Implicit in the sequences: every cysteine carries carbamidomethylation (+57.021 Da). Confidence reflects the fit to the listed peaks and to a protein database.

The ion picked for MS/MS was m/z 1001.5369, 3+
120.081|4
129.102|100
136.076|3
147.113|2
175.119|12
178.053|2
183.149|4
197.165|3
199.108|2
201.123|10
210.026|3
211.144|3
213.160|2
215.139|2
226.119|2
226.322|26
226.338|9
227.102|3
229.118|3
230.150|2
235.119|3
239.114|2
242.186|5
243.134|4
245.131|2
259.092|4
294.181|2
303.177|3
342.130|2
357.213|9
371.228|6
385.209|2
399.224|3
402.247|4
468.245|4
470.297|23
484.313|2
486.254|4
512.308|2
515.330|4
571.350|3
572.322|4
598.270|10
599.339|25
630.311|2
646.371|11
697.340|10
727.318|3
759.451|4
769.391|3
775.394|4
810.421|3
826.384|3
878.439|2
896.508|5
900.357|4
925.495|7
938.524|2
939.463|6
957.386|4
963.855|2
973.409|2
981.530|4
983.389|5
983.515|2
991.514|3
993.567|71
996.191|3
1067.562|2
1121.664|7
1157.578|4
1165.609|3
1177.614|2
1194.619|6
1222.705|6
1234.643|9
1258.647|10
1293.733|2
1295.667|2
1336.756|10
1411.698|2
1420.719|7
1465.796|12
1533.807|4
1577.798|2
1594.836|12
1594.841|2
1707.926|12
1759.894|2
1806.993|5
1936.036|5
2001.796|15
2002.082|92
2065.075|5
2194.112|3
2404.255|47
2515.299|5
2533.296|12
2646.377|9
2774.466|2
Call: DLKLEPLEEEVIEENTKPHIMLVQR (99%)
PTMs: none | From protein: N-terminal EF-hand calcium-binding protein 1 (Necab1, Q9ESB5) | Protein positions: 232-256 | Observed mass: 3001.589 Da
Assignments: 993.567 is y8, 2404.255 is y20, 599.339 is b5, 470.297 is b4, 1707.926 is y14, 1465.796 is y12, 2533.296 is y21, 175.119 is y1, 1594.836 is y13, 646.371 is y5, 1258.647 is y21-NH3++, 697.340 is int(PLEEEV), 1336.756 is y11, 598.270 is int(PLEEE), 201.123 is a2, 357.213 is b3, 2646.377 is y22, 925.495 is y23+++, 1121.664 is y9, 371.228 is int(KLE), 1222.705 is y10, 1806.993 is y15, 2515.299 is y21-H2O, 2065.075 is y17, 896.508 is y7, 1936.036 is y16, 242.186 is int(LK), 759.451 is y6, 243.134 is int(LE), 183.149 is int(PL-CO), 402.247 is y3, 515.330 is y4, 259.092 is int(EE), 303.177 is y2, 2194.112 is y18, 229.118 is b2, 227.102 is int(EP), 211.144 is int(PL), 235.119 is int(PH), 1295.667 is b11, 1067.562 is b9, 213.160 is int(VI), 230.150 is int(TK), 484.313 is int(LKLE), 1577.798 is y13-NH3, 199.108 is int(EP-CO), 245.131 is int(IM), 2774.466 is y23, 215.139 is int(LE-CO), 938.524 is b8

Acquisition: The sample comes from Rattus norvegicus. Experimental condition: strain: Brown Norway; material: visual cortex. The peptides come from proteins digested with trypsin. Instrument = Orbitrap Exploris 480.